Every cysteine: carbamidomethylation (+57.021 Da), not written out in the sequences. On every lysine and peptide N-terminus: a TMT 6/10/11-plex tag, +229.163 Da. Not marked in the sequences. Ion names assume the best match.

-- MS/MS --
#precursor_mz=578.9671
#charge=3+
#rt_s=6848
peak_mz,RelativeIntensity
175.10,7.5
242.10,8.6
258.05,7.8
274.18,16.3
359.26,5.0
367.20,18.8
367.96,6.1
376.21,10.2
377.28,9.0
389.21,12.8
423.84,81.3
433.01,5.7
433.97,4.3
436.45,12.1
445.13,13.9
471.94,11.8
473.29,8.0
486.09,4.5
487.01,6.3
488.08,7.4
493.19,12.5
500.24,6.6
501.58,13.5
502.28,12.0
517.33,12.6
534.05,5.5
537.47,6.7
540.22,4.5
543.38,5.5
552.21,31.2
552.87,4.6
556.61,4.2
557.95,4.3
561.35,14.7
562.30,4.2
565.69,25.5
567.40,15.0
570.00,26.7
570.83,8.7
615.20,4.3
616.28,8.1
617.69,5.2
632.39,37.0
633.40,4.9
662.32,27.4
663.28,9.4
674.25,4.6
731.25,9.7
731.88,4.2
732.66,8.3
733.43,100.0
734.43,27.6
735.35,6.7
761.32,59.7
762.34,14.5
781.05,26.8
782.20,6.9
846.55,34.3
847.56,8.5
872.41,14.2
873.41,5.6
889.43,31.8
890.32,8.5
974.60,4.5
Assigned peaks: {"y1": 175.10, "y2": 274.18, "y3": 389.21, "y4": 517.33, "y5": 632.39, "y6": 761.32, "y7": 889.43, "y7(2+)": 445.13, "y9(2+)": 537.47, "b1": 359.26, "b4": 662.32, "b5": 733.43, "b6": 846.55, "b6(2+)": 423.84, "b7": 974.60, "b8(2+)": 552.21, "b11(2+)": 731.25, "b12(2+)": 781.05, "y4-NH3": 500.24, "y7-NH3": 872.41, "y7-H2O(2+)": 436.45, "b8-H2O(2+)": 543.38, "y5 isotope": 633.40, "b4 isotope": 663.28, "b5 isotope": 734.43, "y6 isotope": 762.34, "b6 isotope": 847.56, "y7-NH3 isotope": 873.41, "y7 isotope": 890.32}
Peptide: EVGFALQEDQDVR, probability 0.99
Modifications: only the fixed ones
Elemental formula: C72[13C]4H120N19[15N]O26
Mass error: +0.4 ppm
Protein: Dedicator of cytokinesis protein 10 (DOCK10, Q96BY6)
Residues: 1160-1172
Taxon: Homo sapiens
Observed mass: 1733.879 Da
Stretches of unproven order: V2-F4

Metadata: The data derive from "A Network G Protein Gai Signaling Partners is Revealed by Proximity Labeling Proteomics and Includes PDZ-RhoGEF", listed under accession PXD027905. The sample was obtained from Homo sapiens. Digestion: trypsin. Recorded with CID fragmentation (instrument: Orbitrap Fusion). Fragments were measured at unit resolution, so match them within 0.5 m/z.